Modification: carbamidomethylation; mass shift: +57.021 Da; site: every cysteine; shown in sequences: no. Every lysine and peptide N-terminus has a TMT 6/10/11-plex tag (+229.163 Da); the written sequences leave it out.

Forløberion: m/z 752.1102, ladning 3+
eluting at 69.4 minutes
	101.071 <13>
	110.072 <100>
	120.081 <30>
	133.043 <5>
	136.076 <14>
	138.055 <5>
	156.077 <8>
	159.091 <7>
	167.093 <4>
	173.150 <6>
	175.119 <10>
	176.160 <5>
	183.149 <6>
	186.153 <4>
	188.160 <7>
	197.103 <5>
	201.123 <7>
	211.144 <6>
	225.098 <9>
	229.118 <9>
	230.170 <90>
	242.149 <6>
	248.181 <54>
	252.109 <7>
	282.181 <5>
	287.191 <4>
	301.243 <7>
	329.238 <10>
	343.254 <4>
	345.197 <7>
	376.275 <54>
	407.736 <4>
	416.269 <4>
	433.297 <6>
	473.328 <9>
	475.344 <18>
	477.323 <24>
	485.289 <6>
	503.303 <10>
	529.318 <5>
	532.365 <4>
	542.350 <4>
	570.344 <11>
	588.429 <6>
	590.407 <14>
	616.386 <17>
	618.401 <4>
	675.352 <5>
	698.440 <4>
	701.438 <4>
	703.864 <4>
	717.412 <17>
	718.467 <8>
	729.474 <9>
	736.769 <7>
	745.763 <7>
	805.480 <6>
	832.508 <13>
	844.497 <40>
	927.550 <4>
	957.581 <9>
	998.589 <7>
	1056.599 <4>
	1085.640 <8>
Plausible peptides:
  VSSILDLQLSHNQLTK, probability 0.99
Calculated monoisotopic mass: 2253.3098 Da
Mass error: -0.5 ppm
Share of listed intensity explained: 61%
Source protein: Keratocan (KERA, O60938)
Residues: 261-276
Organism: Homo sapiens
Order taken from the database: none
Identified fragments:
mz,ion
376.275,y1
477.323,y2
590.407,y3
718.467,y4
832.508,y5
485.289,y6^2
1056.599,y7
329.238,b1
416.269,b2
503.303,b3
616.386,b4
729.474,b5
844.497,b6
957.581,b7
1085.640,b8
287.191,y3-NH3^2
701.438,y4-NH3
301.243,a1
197.103,internal SH-CO
201.123,internal SI
225.098,internal SH
229.118,internal LD
242.149,internal LQ
252.109,internal HN
101.071,Imm-Q
110.072,Imm-H
230.170,cleaved tag

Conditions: Source species: Homo sapiens. Recorded for this sample: run type: fraction series; material: corneal stroma tissue (surgical lenticule); clinical group: myopia; tmt channels: low myopia (3 pools) and high myopia (3 pools); fraction: fraction 14. The sample was digested using trypsin. Note that the data were acquired on Q Exactive with HCD fragmentation.